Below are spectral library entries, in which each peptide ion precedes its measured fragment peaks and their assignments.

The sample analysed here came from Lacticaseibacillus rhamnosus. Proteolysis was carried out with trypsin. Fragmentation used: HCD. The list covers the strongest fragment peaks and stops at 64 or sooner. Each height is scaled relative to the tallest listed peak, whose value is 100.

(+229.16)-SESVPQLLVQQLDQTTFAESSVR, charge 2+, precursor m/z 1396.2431
122.830 / 16.6
122.835 / 19.4
122.845 / 13.6
122.853 / 17.6
150.279 / 14.9
150.308 / 13.0
151.642 / 19.0
151.657 / 20.2
151.668 / 13.7
151.675 / 14.4
155.251 / 18.5
175.119 / 18.2 <y1>
190.325 / 21.2
191.923 / 23.2
191.943 / 31.4
191.960 / 15.9
228.886 / 67.6
250.660 / 16.6
250.677 / 14.4
250.707 / 23.5
250.730 / 21.2
338.352 / 12.8
341.226 / 14.7
446.245 / 19.5 <b2>
487.223 / 41.8
487.268 / 13.6
491.257 / 17.1
491.301 / 18.4
491.387 / 42.8
491.450 / 15.8
533.277 / 50.6 <b3>
604.351 / 41.6 <a4>
614.331 / 14.1 <b4-H2O>
632.345 / 100.0 <b4>
761.288 / 39.9
767.721 / 26.4
767.811 / 26.9
767.939 / 16.6
853.245 / 14.8
857.463 / 22.7 <b6>
970.538 / 21.1 <b7>
1058.537 / 14.2
1083.628 / 20.7 <b8>
1125.552 / 34.4 <y10>
1182.694 / 18.4 <b9>
1183.696 / 18.5 <b9 isotope>
1240.588 / 15.2 <y11>
1325.448 / 31.3
1353.359 / 16.0
1388.229 / 43.8
1409.490 / 12.9
1427.846 / 20.9
1465.702 / 15.0
1481.734 / 18.0 <y13>
1483.719 / 14.9
1609.784 / 17.4 <y14>
1668.921 / 13.4
1708.853 / 26.8 <y15>
1905.578 / 14.6
2032.229 / 16.6
2043.657 / 12.5
2160.120 / 19.4 <y19>
2161.119 / 43.1 <y19 isotope>
2612.954 / 21.2
Conf.: very high, 99%

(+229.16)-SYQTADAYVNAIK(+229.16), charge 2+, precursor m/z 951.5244
136.076 / 10.7 <imm(Y)>
175.156 / 6.4
176.159 / 8.7
188.160 / 6.0
190.370 / 4.7
228.882 / 6.5
228.898 / 5.9
230.170 / 79.1 <cleaved tag>
230.185 / 3.9
250.714 / 3.9
289.207 / 9.0 <a1>
317.202 / 31.5 <b1>
376.276 / 100.0 <y1>
448.221 / 6.3 <int AYVN>
452.271 / 12.6 <a2>
462.254 / 4.2 <b2-H2O>
480.266 / 26.2 <b2>
483.741 / 9.2
487.346 / 6.1
489.360 / 35.2 <y2>
560.397 / 29.3 <y3>
565.271 / 7.9
580.329 / 13.4 <a3>
608.324 / 41.5 <b3>
657.415 / 4.2 <y4-NH3>
674.440 / 52.9 <y4>
681.380 / 4.9 <a4>
707.346 / 5.0
709.372 / 23.9 <b4>
752.413 / 6.1 <a5>
762.397 / 3.5 <b5-H2O>
767.639 / 3.5
767.812 / 8.6
773.509 / 27.0 <y5>
780.409 / 22.4 <b5>
872.959 / 3.5
895.321 / 3.6
895.436 / 84.3 <b6>
929.023 / 3.8
929.511 / 10.8
936.573 / 24.0 <y6>
942.514 / 27.7 <p-H2O++>
943.013 / 65.5 <p-NH3++>
966.473 / 45.7 <b7>
1007.608 / 57.8 <y7>
1101.537 / 8.6 <a8>
1122.638 / 22.0 <y8>
1129.537 / 42.4 <b8>
1193.671 / 18.7 <y9>
1228.606 / 30.4 <b9>
1294.723 / 20.4 <y10>
1342.645 / 21.1 <b10>
1353.637 / 3.7
1405.756 / 4.1 <y11-NH3>
1413.682 / 28.6 <b11>
1422.779 / 12.4 <y11>
1526.769 / 24.7 <b12>
1585.845 / 10.8 <y12>
1671.781 / 3.7
1672.883 / 10.7
1726.887 / 7.9
1727.891 / 12.1
1743.914 / 37.9
1744.912 / 83.8
Conf.: very high, 99%

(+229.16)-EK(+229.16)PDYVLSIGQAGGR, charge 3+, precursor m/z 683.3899
122.812 / 12.4
122.822 / 6.2
136.075 / 9.9 <imm(Y)>
150.378 / 5.9
151.623 / 11.9
151.637 / 6.0
175.119 / 7.7 <y1>
190.326 / 9.8
191.868 / 9.0
191.892 / 10.1
191.911 / 7.5
191.922 / 7.2
223.050 / 6.3
228.889 / 23.1
230.170 / 27.3 <cleaved tag>
250.639 / 22.2
261.155 / 9.5
341.158 / 6.4
344.741 / 7.5
358.740 / 14.0 <b2++>
359.212 / 6.0 <b1>
372.225 / 7.9
376.275 / 10.2
464.779 / 100.0 <b4++>
487.216 / 16.9
487.302 / 5.9
491.250 / 24.1 <int DYVL>
545.280 / 19.1 <y6>
546.312 / 21.7 <b5++>
559.349 / 6.7
581.847 / 19.2
595.845 / 31.9 <b6++>
652.388 / 25.2 <b7++>
658.365 / 11.5 <y7>
661.347 / 11.1
674.359 / 8.7
686.894 / 9.0 <b8-H2O++>
687.402 / 11.0 <b8-H2O++ isotope>
695.899 / 13.4 <b8++>
745.396 / 26.3 <y8>
761.297 / 21.2
767.607 / 29.4
781.458 / 6.7
839.514 / 6.3
844.983 / 10.7 <b11++>
858.481 / 20.2 <y9>
910.002 / 7.6
928.551 / 6.3 <b4>
944.505 / 7.4
945.519 / 14.8
946.019 / 56.0
957.550 / 11.5 <y10>
1007.486 / 9.6
1049.112 / 9.1
1120.611 / 27.3 <y11>
1158.430 / 7.7
1161.734 / 7.7
1208.708 / 8.6
1210.703 / 5.9
1231.503 / 7.6
1325.362 / 11.9
1353.403 / 12.7
1411.393 / 8.5
2032.543 / 9.8
Conf.: very high, 99%